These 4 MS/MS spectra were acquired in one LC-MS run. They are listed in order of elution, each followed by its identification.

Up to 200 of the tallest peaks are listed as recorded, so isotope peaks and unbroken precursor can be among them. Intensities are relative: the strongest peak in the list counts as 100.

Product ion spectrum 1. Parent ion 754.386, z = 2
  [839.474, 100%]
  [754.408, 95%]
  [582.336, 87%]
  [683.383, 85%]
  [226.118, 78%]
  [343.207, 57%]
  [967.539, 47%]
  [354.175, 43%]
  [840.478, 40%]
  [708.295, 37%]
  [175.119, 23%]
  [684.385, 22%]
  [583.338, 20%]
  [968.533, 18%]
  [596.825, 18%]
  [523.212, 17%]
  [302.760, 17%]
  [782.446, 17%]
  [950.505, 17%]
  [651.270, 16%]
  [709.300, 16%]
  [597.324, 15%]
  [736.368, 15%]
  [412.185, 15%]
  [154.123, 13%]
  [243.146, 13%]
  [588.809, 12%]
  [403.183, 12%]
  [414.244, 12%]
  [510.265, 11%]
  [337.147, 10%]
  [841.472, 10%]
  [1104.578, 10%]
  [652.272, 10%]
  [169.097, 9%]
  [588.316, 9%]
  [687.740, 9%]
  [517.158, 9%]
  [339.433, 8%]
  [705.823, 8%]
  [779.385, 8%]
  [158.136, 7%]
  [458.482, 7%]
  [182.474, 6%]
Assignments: [(175.119, "y1 +R"), (343.207, "y3 +PA"), (414.244, "y4 +A"), (582.336, "y6 +PA"), (683.383, "y7 +T"), (782.446, "y8 +V"), (839.474, "y9 +G"), (967.539, "y10 +Q"), (596.825, "y12²⁺ +PQ"), (412.185, "b4"), (950.505, "y10-NH3"), (588.316, "y12-NH3²⁺"), (523.212, "b5-NH3"), (651.270, "b6-NH3"), (708.295, "b7-NH3"), (169.097, "internal-PA"), (226.118, "internal-PQ"), (354.175, "internal-PQQ"), (510.265, "internal-PQQGV"), (583.338, "y6 isotope"), (597.324, "y12²⁺ isotope"), (652.272, "b6-NH3 isotope"), (684.385, "y7 isotope"), (709.300, "b7-NH3 isotope"), (840.478, "y9 isotope")]
Candidate: QGEPQQGVTPAAPAR isolated at M+1
Probability correct: 99%
Monoisotopic mass: 1505.7587 Da; Intensity explained: 74%; Cleavages seen: 10 of 14; From protein: F-box domain-containing protein (CHLRE_10g463250v5, A0A2K3DC18); Taxon: Chlamydomonas reinhardtii; Measured neutral mass: 1506.757 Da (M+1 peak); Residues whose order the peaks leave open: Q1-E3, P10-A11, P13-A14

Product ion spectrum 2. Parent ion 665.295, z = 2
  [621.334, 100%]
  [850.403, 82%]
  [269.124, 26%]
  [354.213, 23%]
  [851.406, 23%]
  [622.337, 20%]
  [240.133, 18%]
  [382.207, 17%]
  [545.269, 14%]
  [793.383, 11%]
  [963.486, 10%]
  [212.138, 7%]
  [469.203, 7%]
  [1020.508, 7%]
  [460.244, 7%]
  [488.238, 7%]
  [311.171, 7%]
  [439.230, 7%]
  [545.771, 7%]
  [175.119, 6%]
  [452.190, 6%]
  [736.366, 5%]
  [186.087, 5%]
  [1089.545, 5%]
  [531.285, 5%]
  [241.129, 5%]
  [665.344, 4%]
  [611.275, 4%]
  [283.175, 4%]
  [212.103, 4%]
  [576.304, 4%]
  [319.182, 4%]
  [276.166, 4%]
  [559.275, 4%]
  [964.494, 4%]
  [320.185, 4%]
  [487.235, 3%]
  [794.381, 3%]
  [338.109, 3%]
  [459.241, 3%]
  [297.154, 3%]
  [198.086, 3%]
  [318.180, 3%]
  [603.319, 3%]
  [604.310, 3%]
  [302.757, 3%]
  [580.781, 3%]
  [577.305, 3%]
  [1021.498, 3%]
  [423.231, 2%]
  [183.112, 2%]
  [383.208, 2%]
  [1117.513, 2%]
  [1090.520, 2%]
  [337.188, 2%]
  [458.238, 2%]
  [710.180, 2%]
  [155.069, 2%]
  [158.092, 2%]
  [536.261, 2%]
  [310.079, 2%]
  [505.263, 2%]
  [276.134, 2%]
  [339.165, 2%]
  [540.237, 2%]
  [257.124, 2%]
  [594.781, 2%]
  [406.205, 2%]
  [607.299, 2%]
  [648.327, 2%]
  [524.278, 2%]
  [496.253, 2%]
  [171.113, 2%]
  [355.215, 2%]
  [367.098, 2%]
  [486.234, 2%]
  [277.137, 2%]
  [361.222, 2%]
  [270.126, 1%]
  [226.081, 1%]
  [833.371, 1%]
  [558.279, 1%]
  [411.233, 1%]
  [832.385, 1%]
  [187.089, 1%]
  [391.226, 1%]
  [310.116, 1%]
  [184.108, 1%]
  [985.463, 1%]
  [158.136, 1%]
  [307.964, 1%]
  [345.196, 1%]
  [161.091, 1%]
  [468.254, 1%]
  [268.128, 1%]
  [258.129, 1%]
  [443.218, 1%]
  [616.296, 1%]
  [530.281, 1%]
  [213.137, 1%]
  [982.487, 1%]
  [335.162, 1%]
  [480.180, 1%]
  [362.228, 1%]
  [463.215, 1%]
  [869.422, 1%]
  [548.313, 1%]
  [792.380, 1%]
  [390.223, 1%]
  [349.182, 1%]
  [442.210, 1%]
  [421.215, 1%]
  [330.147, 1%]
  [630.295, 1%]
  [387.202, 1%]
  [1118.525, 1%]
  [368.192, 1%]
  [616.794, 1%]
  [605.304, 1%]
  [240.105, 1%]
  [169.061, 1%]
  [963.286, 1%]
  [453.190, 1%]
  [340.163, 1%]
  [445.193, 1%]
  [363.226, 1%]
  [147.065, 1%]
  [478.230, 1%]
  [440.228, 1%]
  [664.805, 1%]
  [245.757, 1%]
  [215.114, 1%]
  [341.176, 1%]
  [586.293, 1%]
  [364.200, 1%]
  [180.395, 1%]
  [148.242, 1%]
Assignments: [(175.119, "y1 +R"), (276.166, "y2 +T"), (423.231, "y3 +F"), (524.278, "y4 +T"), (621.334, "y5 +P"), (736.366, "y6 +D"), (793.383, "y7 +G"), (850.403, "y8 +G"), (963.486, "y9 +L"), (1020.508, "y10 +G"), (310.079, "b3 +AAS[Phospho]"), (367.098, "b4 +G"), (480.180, "b5 +L"), (158.092, "y1-NH3"), (406.205, "y3-NH3"), (603.319, "y5-H2O"), (604.310, "y5-NH3"), (832.385, "y8-H2O"), (833.371, "y8-NH3"), (545.269, "y11-H3PO4²⁺"), (580.781, "y12-H3PO4²⁺"), (212.103, "b3-H3PO4"), (269.124, "b4-H3PO4"), (382.207, "b5-H3PO4"), (439.230, "b6-H3PO4"), (496.253, "b7-H3PO4"), (611.275, "b8-H3PO4"), (452.190, "a5"), (171.113, "internal-GL"), (338.109, "internal-S[Phospho]GL"), (270.126, "b4-H3PO4 isotope"), (383.208, "b5-H3PO4 isotope"), (453.190, "a5 isotope"), (545.771, "y11-H3PO4²⁺ isotope"), (622.337, "y5 isotope"), (794.381, "y7 isotope"), (851.406, "y8 isotope"), (964.494, "y9 isotope")]
Candidate: AAS[Phospho]GLGGDPTFTR
Probability correct: 99%
Monoisotopic mass: 1328.5762 Da; Intensity explained: 62%; Cleavages seen: 10 of 12; Measured neutral mass: 1328.575 Da; Residues whose order the peaks leave open: A1-S3

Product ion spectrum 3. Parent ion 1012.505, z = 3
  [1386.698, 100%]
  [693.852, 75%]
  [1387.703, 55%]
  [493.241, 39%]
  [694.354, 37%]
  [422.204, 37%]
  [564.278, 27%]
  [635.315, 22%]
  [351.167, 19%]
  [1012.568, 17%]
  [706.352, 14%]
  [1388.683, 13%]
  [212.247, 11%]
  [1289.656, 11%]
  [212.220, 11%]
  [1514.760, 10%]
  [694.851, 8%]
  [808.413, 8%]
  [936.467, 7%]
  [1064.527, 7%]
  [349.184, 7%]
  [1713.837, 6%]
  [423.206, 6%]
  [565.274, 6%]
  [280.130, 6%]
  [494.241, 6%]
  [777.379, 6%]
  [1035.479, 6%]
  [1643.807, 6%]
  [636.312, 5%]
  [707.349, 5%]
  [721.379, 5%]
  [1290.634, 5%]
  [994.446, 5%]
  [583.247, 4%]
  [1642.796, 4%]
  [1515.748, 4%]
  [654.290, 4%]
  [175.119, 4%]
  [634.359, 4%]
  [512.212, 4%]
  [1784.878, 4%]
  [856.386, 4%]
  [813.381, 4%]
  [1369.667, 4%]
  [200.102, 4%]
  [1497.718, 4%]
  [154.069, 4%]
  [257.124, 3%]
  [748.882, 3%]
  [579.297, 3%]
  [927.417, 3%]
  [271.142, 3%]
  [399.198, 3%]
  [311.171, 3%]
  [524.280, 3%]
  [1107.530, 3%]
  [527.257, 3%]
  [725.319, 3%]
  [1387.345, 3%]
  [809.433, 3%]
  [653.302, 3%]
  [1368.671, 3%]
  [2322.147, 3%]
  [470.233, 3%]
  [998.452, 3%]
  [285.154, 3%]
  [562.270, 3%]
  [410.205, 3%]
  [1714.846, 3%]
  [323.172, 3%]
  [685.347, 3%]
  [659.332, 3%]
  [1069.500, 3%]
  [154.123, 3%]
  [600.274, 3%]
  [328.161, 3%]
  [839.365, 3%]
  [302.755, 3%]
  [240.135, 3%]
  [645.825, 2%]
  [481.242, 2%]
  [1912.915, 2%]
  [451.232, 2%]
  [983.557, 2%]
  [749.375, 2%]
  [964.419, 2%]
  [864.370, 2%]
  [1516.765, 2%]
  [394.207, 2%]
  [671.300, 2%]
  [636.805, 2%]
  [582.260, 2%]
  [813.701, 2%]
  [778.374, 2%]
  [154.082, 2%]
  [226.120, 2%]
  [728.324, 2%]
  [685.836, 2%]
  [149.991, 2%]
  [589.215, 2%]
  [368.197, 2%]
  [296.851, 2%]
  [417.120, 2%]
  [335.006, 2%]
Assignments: [(175.119, "y1 +R"), (349.184, "y3 +SS"), (634.359, "y5 +SK[Butyryl]"), (721.379, "y6 +S"), (808.413, "y7 +S"), (936.467, "y8 +Q"), (1064.527, "y9 +Q"), (1289.656, "y11 +PQ"), (1386.698, "y12 +P"), (693.852, "y12²⁺"), (1514.760, "y13 +Q"), (1642.796, "y14 +Q"), (1713.837, "y15 +A"), (1784.878, "y16 +A"), (1912.915, "y18 +GA"), (200.102, "b2 +QA"), (368.197, "b4 +PA"), (636.805, "y11-NH3²⁺"), (1368.671, "y12-H2O"), (1369.667, "y12-NH3"), (685.347, "y12-NH3²⁺"), (1497.718, "y13-NH3"), (748.882, "y13-H2O²⁺"), (813.381, "y14-NH3²⁺"), (1069.500, "y21-NH3²⁺"), (1290.634, "y27-NH3²⁺"), (280.130, "b3-NH3"), (351.167, "b4-NH3"), (422.204, "b5-NH3"), (493.241, "b6-NH3"), (564.278, "b7-NH3"), (635.315, "b8-NH3"), (706.352, "b9-NH3"), (777.379, "b10-NH3"), (1035.479, "b13-NH3"), (226.120, "internal-QP"), (240.135, "internal-APA"), (257.124, "internal-QQ"), (271.142, "internal-AAQ"), (285.154, "internal-AAAA"), (311.171, "internal-APAA"), (323.172, "internal-QPP"), (328.161, "internal-AQQ"), (399.198, "internal-AAQQ"), (451.232, "internal-QQPP"), (423.206, "b5-NH3 isotope"), (494.241, "b6-NH3 isotope"), (694.354, "y12²⁺ isotope"), (694.851, "y12²⁺ 2nd isotope"), (1387.703, "y12 isotope"), (1643.807, "y14 isotope"), (1714.846, "y15 isotope")]
Candidate: QAPAAAAAAASNGAGAAAQQPPQQQSSSK[Butyryl]SSR
Probability correct: 90%
Monoisotopic mass: 3034.4817 Da; Intensity explained: 76%; Cleavages seen: 16 of 31; From protein: CBM20 domain-containing protein (CHLRE_17g719900v5, A0A2K3CQ83); Taxon: Chlamydomonas reinhardtii; Measured neutral mass: 3034.493 Da; Residues whose order the peaks leave open: Q1-A2, P3-A4, A5-A14, G15-A16, P22-Q23, S28-K29

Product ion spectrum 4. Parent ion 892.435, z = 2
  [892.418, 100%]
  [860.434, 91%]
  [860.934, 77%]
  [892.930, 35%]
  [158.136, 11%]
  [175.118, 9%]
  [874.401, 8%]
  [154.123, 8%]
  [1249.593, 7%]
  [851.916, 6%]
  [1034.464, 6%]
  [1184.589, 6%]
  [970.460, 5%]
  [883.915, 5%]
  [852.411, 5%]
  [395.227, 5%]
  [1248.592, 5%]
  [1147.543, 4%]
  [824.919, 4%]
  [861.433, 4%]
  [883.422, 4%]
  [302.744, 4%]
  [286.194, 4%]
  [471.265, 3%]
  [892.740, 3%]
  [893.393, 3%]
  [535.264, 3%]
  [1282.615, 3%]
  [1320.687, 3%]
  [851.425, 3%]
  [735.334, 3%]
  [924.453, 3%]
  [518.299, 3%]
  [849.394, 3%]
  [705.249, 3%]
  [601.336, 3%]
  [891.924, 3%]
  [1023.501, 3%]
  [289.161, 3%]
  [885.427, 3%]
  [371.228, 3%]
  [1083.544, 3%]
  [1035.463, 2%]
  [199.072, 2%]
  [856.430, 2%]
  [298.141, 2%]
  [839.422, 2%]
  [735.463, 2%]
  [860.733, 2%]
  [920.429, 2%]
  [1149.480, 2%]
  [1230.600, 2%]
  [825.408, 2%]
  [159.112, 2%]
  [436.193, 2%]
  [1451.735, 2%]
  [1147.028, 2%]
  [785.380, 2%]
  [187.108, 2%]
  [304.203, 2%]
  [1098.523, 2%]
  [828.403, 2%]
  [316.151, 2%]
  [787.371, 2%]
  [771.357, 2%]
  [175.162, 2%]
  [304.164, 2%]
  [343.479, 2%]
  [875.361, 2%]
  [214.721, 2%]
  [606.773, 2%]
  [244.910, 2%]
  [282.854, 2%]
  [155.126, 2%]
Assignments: [(175.118, "y1 +R"), (289.161, "y2 +N"), (436.193, "y3 +M[Oxidation]"), (535.264, "y4 +V"), (735.334, "y6 +AE"), (849.394, "y7 +N"), (920.429, "y8 +A"), (1034.464, "y9 +N"), (1147.543, "y10 +L"), (1248.592, "y11 +T"), (825.408, "y15²⁺"), (471.265, "y4-CH4SO"), (970.460, "y9-CH4SO"), (1083.544, "y10-CH4SO"), (1184.589, "y11-CH4SO"), (1230.600, "y11-H2O"), (1035.463, "y9 isotope"), (1249.593, "y11 isotope")]
Candidate: MSSVKTLNANAEVM[Oxidation]NR isolated at M+3
Probability correct: 90%
Monoisotopic mass: 1779.8608 Da; Intensity explained: 13%; Cleavages seen: 11 of 15; From protein: Uncharacterized protein (CHLRE_09g397200v5, A0A2K3DD34); Taxon: Chlamydomonas reinhardtii; Measured neutral mass: 1782.855 Da (M+3 peak); Residues whose order the peaks leave open: S2-K5, A11-E12

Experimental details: The sample derives from Chlamydomonas reinhardtii. The study maps in vivo protease substrates of the two metacaspases (type I and type II) of the green alga Chlamydomonas reinhardtii under standard conditions and salt stress. Wild type and each metacaspase mutant were differentially labelled at protein N-termini, mixed 1:1, and N-terminal peptides enriched, giving four mixed samples (two mutants by two conditions). Experimental condition: material: cells; extract: N-terminal peptides enriched by strong cation exchange; mix: wild type (light label) and metacaspase mutant (heavy label). The digesting enzyme was trypsin. Instrument used: Q Exactive HF. Fragmentation used: HCD.